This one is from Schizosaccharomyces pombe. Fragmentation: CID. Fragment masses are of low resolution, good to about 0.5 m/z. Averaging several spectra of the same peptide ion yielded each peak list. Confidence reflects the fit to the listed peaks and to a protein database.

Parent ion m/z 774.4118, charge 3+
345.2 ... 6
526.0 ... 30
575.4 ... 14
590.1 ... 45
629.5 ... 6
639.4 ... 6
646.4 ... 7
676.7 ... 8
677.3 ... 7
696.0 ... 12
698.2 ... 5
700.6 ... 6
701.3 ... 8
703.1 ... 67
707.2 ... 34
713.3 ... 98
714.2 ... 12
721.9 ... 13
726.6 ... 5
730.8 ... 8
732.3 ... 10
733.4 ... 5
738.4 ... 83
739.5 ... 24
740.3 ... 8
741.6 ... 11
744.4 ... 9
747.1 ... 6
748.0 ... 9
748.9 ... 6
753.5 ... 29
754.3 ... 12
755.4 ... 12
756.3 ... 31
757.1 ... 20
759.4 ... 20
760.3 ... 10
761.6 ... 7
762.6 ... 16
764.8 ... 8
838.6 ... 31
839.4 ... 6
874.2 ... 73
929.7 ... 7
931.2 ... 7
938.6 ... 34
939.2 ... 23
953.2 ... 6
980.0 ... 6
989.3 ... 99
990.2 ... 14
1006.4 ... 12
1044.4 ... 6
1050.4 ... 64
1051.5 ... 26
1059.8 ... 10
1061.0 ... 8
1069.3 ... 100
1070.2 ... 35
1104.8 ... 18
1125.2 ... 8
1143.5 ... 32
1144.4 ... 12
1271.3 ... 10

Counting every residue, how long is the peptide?
21 residues.

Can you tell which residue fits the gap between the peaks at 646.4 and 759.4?
For a gap of 113.0, the match is leucine or isoleucine (L/I), with residue mass 113.1.

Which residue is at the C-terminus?
Lysine (K).

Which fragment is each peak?
y5	575.4
y9	1050.4
y9(2+)	526.0
y10(2+)	590.1
y11(2+)	639.4
y12(2+)	696.0
y13(2+)	753.5
y15(2+)	838.6
y17(2+)	938.6
y18(2+)	989.3
y19(2+)	1069.3
y19(3+)	713.3
y20(2+)	1104.8
b3	345.2
b6	646.4
b7	759.4
b10	1044.4
b11	1143.5
y13-H2O(2+)	744.4
y17-H2O(2+)	929.7
y16(2+) or b16(2+)	874.2
b7+i	760.3
y9+i	1051.5
b11+i	1144.4

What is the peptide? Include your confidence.
LAC(+57.02)TEALGDLVKPYNTPFALK
Reliability: 99%

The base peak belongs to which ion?
The signal at m/z 1069.3 is annotated y19(2+): the last 19 residues (CTEALGDLVKPYNTPFALK), charge 2+.